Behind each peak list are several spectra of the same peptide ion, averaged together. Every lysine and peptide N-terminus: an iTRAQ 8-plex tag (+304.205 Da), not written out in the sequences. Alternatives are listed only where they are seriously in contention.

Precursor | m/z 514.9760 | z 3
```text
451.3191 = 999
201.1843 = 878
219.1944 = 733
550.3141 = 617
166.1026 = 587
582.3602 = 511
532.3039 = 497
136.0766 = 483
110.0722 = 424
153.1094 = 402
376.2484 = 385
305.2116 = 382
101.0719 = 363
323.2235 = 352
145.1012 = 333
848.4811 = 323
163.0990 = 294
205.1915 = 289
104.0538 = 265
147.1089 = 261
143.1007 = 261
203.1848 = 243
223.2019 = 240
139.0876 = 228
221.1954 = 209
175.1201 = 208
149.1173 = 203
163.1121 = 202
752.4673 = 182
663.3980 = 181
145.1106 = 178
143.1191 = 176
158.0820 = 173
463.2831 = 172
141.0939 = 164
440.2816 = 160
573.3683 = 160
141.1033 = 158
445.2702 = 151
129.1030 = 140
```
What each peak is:
| m/z | ion |
|---|---|
| 451.3191 | y_1 +K |
| 582.3602 | y_2 +M |
| 752.4673 | y_4 +GI |
| 376.2484 | b_1 +A |
| 463.2831 | b_2 +S |
| 550.3141 | b_3 +S |
| 663.3980 | b_4 +I |
| 848.4811 | b_6 +QG |
| 445.2702 | b_2-H2O |
| 532.3039 | b_3-H2O |
| 101.0719 | immonium Q |
| 104.0538 | immonium M |
| 305.2116 | cleaved tag |
Rank 1: ASSIQGIMK (confidence 99%)
Mods: only the fixed ones | Formula: C53[13C]14H119N17[15N]2O19S | Calculated mass: 1541.9061 Da | Residues whose order the peaks leave open: none

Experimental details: Sample source (organism): Escherichia coli. Peptides were fragmented with HCD.